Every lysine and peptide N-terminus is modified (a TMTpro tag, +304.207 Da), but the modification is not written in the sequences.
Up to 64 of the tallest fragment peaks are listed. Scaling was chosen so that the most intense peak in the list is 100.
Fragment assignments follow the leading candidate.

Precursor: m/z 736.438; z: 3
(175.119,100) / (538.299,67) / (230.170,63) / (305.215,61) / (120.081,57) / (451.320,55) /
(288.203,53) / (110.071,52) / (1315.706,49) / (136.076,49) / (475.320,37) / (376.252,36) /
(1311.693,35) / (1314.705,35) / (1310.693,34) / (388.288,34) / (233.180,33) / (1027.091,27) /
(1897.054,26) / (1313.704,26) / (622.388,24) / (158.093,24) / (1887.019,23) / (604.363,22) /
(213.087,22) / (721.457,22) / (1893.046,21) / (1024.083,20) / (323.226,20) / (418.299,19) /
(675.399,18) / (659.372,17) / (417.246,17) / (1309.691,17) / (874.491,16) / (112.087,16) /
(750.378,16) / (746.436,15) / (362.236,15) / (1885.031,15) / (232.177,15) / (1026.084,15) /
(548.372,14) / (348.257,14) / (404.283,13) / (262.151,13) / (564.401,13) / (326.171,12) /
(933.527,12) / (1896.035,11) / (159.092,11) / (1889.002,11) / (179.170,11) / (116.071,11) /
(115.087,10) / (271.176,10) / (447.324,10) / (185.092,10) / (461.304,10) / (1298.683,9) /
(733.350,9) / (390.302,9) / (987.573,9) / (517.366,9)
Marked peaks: y(1) +R (175.119); y(2) +L (288.203); y(3) +E (417.246); y(5) +LE (659.372); b(1) +G (362.236); b(2) +L (475.320); b(3) +E (604.363); b(4) +A (675.399); b(5) +A (746.436); b(6) +Q (874.491); b(7) +I (987.573); y(1)-NH3 (158.093); y(2)-NH3 (271.176); a(2) (447.324); immonium R-NH3 (112.087); tag ion (305.215)
Top candidate: GLEAAQIKELEELR (almost certain)
PTMs: only the fixed ones; Share of listed intensity explained: 28%; From protein: Nuclear mitotic apparatus protein 1 (NUMA1, Q14980); Organism: Homo sapiens; Measured neutral mass: 2206.292 Da; Stretches of unproven order: K8-E9, L10-E11

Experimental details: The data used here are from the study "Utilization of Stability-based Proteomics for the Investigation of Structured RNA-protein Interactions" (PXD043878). Sample species: Homo sapiens. The sample: strain: LNCaP; material: nuclear lysate. Digested with trypsin. Acquisition: HCD on Orbitrap Exploris 480.